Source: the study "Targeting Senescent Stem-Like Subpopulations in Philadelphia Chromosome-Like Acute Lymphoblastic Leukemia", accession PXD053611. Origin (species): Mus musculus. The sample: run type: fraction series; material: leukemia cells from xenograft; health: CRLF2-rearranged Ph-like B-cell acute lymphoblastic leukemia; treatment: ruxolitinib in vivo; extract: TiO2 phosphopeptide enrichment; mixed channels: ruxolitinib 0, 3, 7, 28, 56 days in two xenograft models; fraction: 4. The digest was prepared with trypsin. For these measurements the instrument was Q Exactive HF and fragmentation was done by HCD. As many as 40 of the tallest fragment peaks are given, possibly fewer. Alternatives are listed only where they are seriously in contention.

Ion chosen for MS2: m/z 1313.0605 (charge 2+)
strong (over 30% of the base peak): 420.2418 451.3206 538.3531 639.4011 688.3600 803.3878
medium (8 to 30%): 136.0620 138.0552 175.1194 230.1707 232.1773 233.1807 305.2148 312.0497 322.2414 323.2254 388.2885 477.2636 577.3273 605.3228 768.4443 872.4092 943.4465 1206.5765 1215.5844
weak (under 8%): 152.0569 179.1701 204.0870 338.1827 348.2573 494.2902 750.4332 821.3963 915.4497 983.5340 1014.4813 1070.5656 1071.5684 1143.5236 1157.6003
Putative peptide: (+304.21)-DGQT(+79.97)DS(+79.97)AAEESSSQETSK(+304.21)
Probability: 0.65
Next best: (+304.21)-DGQTDS(+79.97)AAEES(+79.97)SSQETSK(+304.21) (0.30)
The fragments leave the site open.
Protein match: Peregrin (Brpf1, B2RRD7) | Residues: 853-870
Assignments, taking the likeliest candidate:
mz,ion
420.24,b1
451.32,y1
538.35,y2
688.36,b4-H3PO4
639.40,y3
803.39,b5-H3PO4
305.21,tag ion
605.32,b3
477.26,b2
768.44,y4
577.33,a3
1157.60,y8
1071.57,y7+i
983.53,y6
1070.57,y7
750.43,y4-H2O